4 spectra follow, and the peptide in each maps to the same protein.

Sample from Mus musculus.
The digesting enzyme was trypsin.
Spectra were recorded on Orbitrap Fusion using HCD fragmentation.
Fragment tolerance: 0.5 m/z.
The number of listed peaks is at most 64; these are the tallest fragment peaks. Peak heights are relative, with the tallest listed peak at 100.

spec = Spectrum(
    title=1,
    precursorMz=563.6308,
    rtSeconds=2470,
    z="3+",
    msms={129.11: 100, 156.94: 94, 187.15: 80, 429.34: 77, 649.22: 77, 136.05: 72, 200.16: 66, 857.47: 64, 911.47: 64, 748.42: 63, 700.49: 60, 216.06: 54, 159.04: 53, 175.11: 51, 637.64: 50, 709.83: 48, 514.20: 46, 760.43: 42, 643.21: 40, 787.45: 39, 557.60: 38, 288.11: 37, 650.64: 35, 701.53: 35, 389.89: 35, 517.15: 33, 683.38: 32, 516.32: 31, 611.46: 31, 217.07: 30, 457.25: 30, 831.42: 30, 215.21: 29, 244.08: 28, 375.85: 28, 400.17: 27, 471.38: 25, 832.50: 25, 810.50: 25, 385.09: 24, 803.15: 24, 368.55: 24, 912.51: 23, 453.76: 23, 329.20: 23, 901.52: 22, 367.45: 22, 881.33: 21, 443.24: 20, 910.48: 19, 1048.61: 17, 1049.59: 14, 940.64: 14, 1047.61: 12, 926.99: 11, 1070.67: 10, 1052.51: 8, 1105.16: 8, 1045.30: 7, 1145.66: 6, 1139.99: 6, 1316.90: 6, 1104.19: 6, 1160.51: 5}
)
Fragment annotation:
175.11: y1
288.11: y2
649.22: y5
748.42: y6
911.47: y7
1048.61: y8
709.83: y11++
400.17: b4
389.89: b7++
471.38: b8++
557.60: prec-H2O+++
136.05: immonium Y
912.51: y7 iso1
1049.59: y8 iso1
Candidates, best first:
1. AAKELQHYVTMELR (confidence 99%)

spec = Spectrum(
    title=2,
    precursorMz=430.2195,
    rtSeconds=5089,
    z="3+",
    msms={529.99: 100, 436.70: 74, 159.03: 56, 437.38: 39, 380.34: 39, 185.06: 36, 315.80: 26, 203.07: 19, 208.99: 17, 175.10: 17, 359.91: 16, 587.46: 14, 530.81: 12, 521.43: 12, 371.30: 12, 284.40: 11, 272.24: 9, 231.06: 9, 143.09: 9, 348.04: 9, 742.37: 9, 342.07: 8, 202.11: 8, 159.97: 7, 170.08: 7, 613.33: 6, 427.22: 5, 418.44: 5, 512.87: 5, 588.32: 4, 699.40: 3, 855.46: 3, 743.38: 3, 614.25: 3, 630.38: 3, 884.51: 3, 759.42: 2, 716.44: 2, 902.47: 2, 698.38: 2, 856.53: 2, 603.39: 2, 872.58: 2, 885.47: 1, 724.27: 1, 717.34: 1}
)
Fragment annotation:
175.10: y1
630.38: y4
315.80: y4++
759.42: y5
380.34: y5++
872.58: y6
436.70: y6++
529.99: y7++
587.46: y8++
231.06: b2
427.22: y3-NH3
613.33: y4-NH3
742.37: y5-NH3
371.30: y5-H2O++
855.46: y6-NH3
203.07: a2
159.03: immonium W
614.25: y4-NH3 iso1
743.38: y5-NH3 iso1
856.53: y6-NH3 iso1
Candidates, best first:
1. DDWLEWLRR (confidence 99%)

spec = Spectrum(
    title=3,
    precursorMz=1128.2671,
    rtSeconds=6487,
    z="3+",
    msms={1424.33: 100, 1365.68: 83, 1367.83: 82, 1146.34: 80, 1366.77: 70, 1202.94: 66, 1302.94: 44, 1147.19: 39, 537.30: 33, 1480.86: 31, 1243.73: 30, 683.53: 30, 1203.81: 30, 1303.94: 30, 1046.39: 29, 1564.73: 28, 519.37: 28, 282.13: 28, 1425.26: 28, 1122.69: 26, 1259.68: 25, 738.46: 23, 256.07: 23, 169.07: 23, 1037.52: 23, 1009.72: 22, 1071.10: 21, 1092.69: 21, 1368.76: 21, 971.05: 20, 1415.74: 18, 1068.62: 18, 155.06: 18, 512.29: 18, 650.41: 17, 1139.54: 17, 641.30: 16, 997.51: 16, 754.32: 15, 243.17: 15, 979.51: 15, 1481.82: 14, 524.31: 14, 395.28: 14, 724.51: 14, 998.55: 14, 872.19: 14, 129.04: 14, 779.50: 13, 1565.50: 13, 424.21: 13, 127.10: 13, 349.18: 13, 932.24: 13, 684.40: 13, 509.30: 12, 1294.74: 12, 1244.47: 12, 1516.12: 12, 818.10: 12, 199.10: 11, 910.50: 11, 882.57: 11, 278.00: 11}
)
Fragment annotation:
278.00: y2
349.18: y3
512.29: y4
641.30: y5
754.32: y6
910.50: y8
997.51: y9
1068.62: y10
1139.54: y11
1365.68: y13
683.53: y13++
932.24: y17++
1046.39: y19++
1146.34: y21++
1202.94: y22++
1302.94: y24++
1516.12: y28++
1564.73: y29++
155.06: b2
256.07: b3
424.21: b5
537.30: b6
650.41: b7
779.50: b8
979.51: b10
1092.69: b11
1009.72: b19++
519.37: b6-H2O
127.10: a2
509.30: a6
1366.77: y13 iso1
Candidates, best first:
1. GPTPAILESLISINNKLQQPEAASGVLEYAMK (confidence 99%)

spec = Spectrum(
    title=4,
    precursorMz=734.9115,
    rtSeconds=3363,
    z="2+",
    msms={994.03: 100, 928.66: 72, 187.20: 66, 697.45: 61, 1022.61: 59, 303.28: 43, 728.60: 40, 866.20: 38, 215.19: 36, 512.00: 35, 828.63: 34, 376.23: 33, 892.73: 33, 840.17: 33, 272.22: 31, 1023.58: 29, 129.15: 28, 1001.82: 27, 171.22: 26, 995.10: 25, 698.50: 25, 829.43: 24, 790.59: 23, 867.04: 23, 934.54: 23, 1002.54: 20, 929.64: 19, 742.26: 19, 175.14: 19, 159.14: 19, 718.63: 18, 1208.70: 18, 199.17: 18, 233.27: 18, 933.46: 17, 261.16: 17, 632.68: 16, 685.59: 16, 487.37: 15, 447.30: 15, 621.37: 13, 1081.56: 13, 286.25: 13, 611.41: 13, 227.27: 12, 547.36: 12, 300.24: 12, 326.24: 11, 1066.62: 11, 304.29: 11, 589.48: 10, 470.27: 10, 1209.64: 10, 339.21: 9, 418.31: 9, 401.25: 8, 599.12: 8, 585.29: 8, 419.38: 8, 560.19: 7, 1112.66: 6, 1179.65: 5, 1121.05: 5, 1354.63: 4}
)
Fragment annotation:
303.28: y2
487.37: y4
697.45: y6
1022.61: y9
512.00: y9++
547.36: y10++
1208.70: y11
261.16: b2
376.23: b3
447.30: b4
129.15: y1-H2O
286.25: y2-NH3
470.27: y4-NH3
233.27: a2
698.50: y6 iso1
1023.58: y9 iso1
1209.64: y11 iso1
Candidates, best first:
1. LFDAPEVPLPSRK (confidence 99%)

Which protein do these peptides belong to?
Serine/threonine-protein kinase mTOR (Mtor, Q9JLN9).